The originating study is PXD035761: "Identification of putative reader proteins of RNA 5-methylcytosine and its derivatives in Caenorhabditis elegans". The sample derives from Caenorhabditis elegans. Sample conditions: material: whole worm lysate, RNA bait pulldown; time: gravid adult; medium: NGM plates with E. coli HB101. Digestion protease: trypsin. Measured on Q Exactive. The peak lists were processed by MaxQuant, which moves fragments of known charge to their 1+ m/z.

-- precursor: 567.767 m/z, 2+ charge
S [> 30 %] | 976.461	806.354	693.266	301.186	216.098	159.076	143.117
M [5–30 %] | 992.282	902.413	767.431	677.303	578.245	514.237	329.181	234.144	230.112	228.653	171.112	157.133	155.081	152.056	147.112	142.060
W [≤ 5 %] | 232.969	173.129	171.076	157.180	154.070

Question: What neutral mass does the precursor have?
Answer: The m/z less the proton mass (1.00728), all multiplied by 2, is 1133.519 Da.

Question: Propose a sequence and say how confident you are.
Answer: SAGLLDDNDSK
Certainty: 99%

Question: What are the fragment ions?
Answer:
mz,ion
143.117,internal GL-CO
147.112,y1
159.076,b2
171.112,internal GL
216.098,b3
234.144,y2
301.186,a4
329.181,b4
578.245,y5
693.266,y6
806.354,y7
902.413,y8-NH3
976.461,y9

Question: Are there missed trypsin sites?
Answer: Count: 0.

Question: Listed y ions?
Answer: y1, y2, y5, y6, y7 and y9.

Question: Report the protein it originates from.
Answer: DNA repair and recombination protein RAD54-like (csb-1, Q93781), residues 139 to 149.